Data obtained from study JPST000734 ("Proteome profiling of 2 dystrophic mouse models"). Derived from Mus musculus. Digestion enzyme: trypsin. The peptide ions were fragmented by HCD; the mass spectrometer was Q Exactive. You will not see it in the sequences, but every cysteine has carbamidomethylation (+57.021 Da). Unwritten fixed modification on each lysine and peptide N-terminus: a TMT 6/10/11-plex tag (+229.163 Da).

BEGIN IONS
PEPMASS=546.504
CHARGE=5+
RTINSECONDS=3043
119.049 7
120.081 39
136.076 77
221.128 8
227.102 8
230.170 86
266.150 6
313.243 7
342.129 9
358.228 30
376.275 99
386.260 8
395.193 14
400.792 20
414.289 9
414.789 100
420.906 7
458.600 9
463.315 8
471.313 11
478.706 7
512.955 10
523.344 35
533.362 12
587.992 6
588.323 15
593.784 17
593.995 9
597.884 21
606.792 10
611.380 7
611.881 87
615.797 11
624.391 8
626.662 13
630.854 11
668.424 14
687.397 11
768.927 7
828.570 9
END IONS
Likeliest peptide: QLKPPAELYPEDINTFK plus a calcium ion in place of two protons (+37.947 Da), site not determined
How sure: probable
Protein: MICOS complex subunit Mic60 (Immt, Q8CAQ8)
Peak annotations: 376.275 y(1) +K, 523.344 y(2) +F, 624.391 y(3) +T, 615.797 y(8)++, 358.228 b(1) +Q, 471.313 b(2) +L, 828.570 b(3) +K, 414.789 b(3)++, 463.315 b(4)++ +P, 611.881 b(7)++ +PAE, 668.424 b(8)++ +L, 606.792 y(8)-H2O++, 266.150 internal PPA, 395.193 internal PPAE, 120.081 immonium F, 136.076 immonium Y, 230.170 tag ion